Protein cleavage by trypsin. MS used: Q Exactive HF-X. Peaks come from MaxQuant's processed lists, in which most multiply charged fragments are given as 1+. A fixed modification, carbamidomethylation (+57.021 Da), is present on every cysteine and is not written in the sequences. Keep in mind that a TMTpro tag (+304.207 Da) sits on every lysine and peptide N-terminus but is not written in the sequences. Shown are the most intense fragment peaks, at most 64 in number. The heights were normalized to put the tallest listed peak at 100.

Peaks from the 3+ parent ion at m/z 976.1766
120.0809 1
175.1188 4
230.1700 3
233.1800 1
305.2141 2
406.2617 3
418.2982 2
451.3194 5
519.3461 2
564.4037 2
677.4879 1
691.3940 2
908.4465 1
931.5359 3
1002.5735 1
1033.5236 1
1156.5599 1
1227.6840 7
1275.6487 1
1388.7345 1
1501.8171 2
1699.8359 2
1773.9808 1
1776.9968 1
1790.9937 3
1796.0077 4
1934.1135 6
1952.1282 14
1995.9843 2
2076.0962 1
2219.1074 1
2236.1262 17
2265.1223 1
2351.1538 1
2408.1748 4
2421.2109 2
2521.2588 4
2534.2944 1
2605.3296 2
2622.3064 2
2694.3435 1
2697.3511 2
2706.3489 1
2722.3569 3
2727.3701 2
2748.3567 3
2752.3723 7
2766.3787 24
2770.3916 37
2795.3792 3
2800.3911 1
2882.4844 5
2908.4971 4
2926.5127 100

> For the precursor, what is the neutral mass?
2925.508 Da, calculated as (m/z − 1.00728) × 3.

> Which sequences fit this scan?
TLGDCGFTSQTARPQAPATVGLAFR
Certainty: 0.99
Lower-ranked matches: nothing close

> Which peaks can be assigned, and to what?
175.1188 y1 | 931.5359 y9 | 1002.5735 y10 | 1227.6840 y12 | 2076.0962 y20 | 2236.1262 y21 | 2351.1538 y22 | 2408.1748 y23 | 2521.2588 y24 | 406.2617 b1 | 519.3461 b2 | 691.3940 b4 | 908.4465 b6 | 1156.5599 b8 | 1699.8359 b13 | 1995.9843 b16 | 2265.1223 b19 | 2421.2109 b21 | 2534.2944 b22 | 2605.3296 b23 | 2219.1074 y21-17 | 2926.5127 precursor | 120.0809 imm. F | 305.2141 intact tag

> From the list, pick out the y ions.
y1, y9, y10, y12, y20, y21, y22, y23 and y24.

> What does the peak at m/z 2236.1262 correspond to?
m/z 2236.1262 is labelled y21, which refers to the last 21 residues (CGFTSQTARPQAPATVGLAFR), charge 1+.